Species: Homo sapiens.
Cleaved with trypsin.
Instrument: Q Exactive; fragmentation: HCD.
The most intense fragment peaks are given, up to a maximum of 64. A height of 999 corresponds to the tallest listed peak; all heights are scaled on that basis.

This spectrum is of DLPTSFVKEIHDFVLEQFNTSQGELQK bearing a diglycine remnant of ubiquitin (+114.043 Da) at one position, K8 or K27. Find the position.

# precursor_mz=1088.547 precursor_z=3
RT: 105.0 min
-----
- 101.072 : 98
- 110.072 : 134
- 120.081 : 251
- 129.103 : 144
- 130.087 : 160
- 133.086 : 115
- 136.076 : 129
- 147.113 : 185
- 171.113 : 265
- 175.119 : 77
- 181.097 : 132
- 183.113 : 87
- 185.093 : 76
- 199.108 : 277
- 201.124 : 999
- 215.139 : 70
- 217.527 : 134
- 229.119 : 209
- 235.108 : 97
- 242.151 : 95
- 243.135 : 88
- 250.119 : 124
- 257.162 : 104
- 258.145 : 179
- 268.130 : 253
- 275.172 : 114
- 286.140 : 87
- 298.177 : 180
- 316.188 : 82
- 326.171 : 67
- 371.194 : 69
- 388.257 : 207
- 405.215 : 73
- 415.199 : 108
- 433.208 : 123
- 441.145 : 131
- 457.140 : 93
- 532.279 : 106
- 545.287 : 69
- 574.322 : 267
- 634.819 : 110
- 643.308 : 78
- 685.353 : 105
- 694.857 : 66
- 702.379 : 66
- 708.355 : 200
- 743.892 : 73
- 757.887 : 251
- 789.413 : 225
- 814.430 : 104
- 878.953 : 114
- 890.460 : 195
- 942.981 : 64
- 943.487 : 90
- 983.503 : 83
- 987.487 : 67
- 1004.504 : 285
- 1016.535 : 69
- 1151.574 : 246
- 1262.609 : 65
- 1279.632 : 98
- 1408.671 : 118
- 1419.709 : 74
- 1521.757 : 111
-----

K8 is the modified position, so the peptide reads DLPTSFVK[+114.0429]EIHDFVLEQFNTSQGELQK. A fit to y5 at 574.322, y7 at 789.413 and y10 at 1151.574 is obtained with K8 and not with K27.

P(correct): 99%
What each peak is: 147.113 (y1), 275.172 (y2), 388.257 (y3), 574.322 (y5), 702.379 (y6), 789.413 (y7), 890.460 (y8), 1004.504 (y9), 1151.574 (y10), 1279.632 (y11), 1408.671 (y12), 1521.757 (y13), 229.119 (b2), 326.171 (b3), 129.103 (y1-H2O), 130.087 (y1-NH3), 257.162 (y2-H2O), 258.145 (y2-NH3), 685.353 (y6-NH3), 1262.609 (y11-NH3), 643.308 (b6-H2O), 201.124 (a2), 298.177 (a3), 171.113 (PT-CO internal), 181.097 (PT-H2O internal), 199.108 (PT internal), 215.139 (EI-CO internal), 235.108 (SF internal), 242.151 (LQ internal), 243.135 (EI internal), 268.130 (PTS-H2O internal), 286.140 (PTS internal), 371.194 (LEQ internal), 433.208 (PTSF internal), 532.279 (PTSFV internal), 101.072 (immonium Q), 110.072 (immonium H), 120.081 (immonium F)